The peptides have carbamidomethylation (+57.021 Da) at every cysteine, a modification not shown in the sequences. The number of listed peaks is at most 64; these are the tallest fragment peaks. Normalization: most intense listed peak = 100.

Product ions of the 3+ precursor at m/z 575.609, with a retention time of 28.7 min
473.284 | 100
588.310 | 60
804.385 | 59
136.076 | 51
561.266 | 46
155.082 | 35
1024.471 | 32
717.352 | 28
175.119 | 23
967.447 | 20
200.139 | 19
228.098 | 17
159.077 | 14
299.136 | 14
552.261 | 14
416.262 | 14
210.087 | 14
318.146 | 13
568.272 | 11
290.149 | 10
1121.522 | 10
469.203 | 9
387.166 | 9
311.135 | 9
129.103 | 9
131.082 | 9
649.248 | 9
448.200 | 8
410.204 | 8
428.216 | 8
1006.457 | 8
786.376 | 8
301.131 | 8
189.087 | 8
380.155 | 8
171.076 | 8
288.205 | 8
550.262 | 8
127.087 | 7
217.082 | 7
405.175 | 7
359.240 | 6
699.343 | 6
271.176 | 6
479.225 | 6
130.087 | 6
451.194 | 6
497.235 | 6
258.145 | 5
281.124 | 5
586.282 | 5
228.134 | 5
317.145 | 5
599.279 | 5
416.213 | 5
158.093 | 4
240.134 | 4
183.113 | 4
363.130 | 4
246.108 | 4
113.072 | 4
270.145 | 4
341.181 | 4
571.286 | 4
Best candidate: ASSASTVPGYSEDGGALR
Confidence in the match: 99%
Close rivals: none in contention
Cleavages seen: 14 of 17; Organism: Homo sapiens; Order taken from the database: A1-S2, S5-V7
Peaks accounted for:
473.284 | 100 y5
588.310 | 60 y6
804.385 | 59 y8
136.076 | 51 imm Y
561.266 | 46 y11 2+
155.082 | 35 internal PG
1024.471 | 32 y10
717.352 | 28 y7
175.119 | 23 y1
967.447 | 20 y9
200.139 | 19 ?
228.098 | 17 b3-H2O
159.077 | 14 b2
299.136 | 14 b4-H2O
552.261 | 14 y11-H2O 2+
416.262 | 14 y4
210.087 | 14 ?
318.146 | 13 internal PGY
568.272 | 11 ?
290.149 | 10 ?
1121.522 | 10 y11
469.203 | 9 ?
387.166 | 9 ?
311.135 | 9 ?
129.103 | 9 ?
131.082 | 9 a2
649.248 | 9 internal PGYSED
448.200 | 8 ?
410.204 | 8 ?
428.216 | 8 ?
1006.457 | 8 y10-H2O
786.376 | 8 y8-H2O
301.131 | 8 ?
189.087 | 8 internal ST
380.155 | 8 ?
171.076 | 8 internal ST-H2O
288.205 | 8 y2
550.262 | 8 ?
127.087 | 7 internal PG-CO
217.082 | 7 internal SE
405.175 | 7 internal PGYS
359.240 | 6 y3
699.343 | 6 y7-H2O
271.176 | 6 y2-NH3
479.225 | 6 ?
130.087 | 6 ?
451.194 | 6 ?
497.235 | 6 ?
258.145 | 5 ?
281.124 | 5 ?
586.282 | 5 b7-H2O
228.134 | 5 ?
317.145 | 5 b4
599.279 | 5 ?
416.213 | 5 ?
158.093 | 4 y1-NH3
240.134 | 4 ?
183.113 | 4 ?
363.130 | 4 ?
246.108 | 4 b3
113.072 | 4 ?
270.145 | 4 ?
341.181 | 4 ?
571.286 | 4 y6-NH3

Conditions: The sample was obtained from Homo sapiens. Fragmentation method: HCD.